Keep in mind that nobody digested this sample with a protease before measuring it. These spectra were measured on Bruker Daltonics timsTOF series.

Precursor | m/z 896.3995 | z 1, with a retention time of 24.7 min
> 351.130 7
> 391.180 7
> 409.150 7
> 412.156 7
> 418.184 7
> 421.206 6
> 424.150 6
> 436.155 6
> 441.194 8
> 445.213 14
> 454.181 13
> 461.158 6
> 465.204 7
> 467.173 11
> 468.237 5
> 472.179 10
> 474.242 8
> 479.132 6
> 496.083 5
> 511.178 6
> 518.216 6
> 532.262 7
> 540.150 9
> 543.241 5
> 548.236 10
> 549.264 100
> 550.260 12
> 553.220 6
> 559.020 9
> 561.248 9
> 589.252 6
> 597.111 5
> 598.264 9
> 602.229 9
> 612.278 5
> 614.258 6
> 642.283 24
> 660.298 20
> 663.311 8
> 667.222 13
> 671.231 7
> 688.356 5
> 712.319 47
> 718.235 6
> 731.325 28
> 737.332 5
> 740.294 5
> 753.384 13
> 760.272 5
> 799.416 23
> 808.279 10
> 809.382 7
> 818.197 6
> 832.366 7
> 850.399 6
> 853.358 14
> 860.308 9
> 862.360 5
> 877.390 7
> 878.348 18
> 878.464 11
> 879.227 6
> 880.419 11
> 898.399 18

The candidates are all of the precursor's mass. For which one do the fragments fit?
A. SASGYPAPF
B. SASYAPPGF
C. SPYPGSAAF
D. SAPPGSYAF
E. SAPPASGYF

Answer: C

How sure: 99%
Identified fragments: 549.264 y6; 712.319 y7; 809.382 y8; 445.213 b4; 589.252 b6; 660.298 b7; 731.325 b8; 642.283 b7-H2O; 550.260 y6 13C